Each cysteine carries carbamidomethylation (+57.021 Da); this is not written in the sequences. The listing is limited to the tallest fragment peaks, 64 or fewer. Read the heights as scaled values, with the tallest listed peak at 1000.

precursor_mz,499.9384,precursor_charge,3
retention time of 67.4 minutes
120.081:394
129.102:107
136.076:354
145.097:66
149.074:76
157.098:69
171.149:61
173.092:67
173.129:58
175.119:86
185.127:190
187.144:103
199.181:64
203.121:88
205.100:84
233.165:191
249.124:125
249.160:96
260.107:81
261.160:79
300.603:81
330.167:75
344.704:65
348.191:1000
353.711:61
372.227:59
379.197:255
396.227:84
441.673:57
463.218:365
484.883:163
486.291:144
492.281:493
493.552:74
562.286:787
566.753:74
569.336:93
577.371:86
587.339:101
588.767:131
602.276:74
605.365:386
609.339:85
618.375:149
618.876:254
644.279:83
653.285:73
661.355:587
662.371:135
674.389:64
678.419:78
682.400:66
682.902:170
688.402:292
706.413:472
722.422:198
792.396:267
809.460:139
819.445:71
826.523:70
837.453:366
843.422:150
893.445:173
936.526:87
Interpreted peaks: y1 +R[Label:13C(6)15N(4)] (185.13); y2 +Y (348.19); y3 +D (463.22); y4 +V (562.29); y5 +V (661.36); y6 +M (792.40); y7 +T (893.45); b3 +R[Label:13C(6)15N(4)]PD (379.20); b4 +L (492.28); b5 +L (605.37); b6 +T (706.41); b6^2 (353.71); b7 +M (837.45); b8 +V (936.53); b6-H2O (688.40); b6-H2O^2 (344.70); b7-H2O (819.45); a5 (577.37); a6 (678.42); a7 (809.46); immonium Y (136.08)
Best match: R[Label:13C(6)15N(4)]PDLLTMVVDYR[Label:13C(6)15N(4)] - secure, 99%
PTMs: a heavy SILAC label on R1 and a heavy SILAC label on R12 | Calculated monoisotopic mass: 1496.7924 Da | Mass error: +0.6 ppm | Explained intensity: 59% | Bond coverage: 9 of 11 | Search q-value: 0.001 | Protein match: Astrocytic phosphoprotein PEA-15 (PEA15, Q15121) | Organism: Homo sapiens | Measured neutral mass: 1496.793 Da

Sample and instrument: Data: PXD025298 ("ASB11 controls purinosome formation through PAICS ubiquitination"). The sample was obtained from Homo sapiens. Sample conditions: material: kidney cells; treatment: proteasome inhibitor MG132; dose: 1 mM; time: 16 hours; medium: SILAC DMEM with 10% dialyzed fetal bovine serum; extract: K-ε-GG ubiquitin remnant peptide enrichment; method: SILAC (heavy Arg10/Lys6 vs light), Orbitrap Elite; silac mix: ASB11 overexpression (heavy) vs empty vector (light). Digestion: trypsin. The data were collected using HCD fragmentation.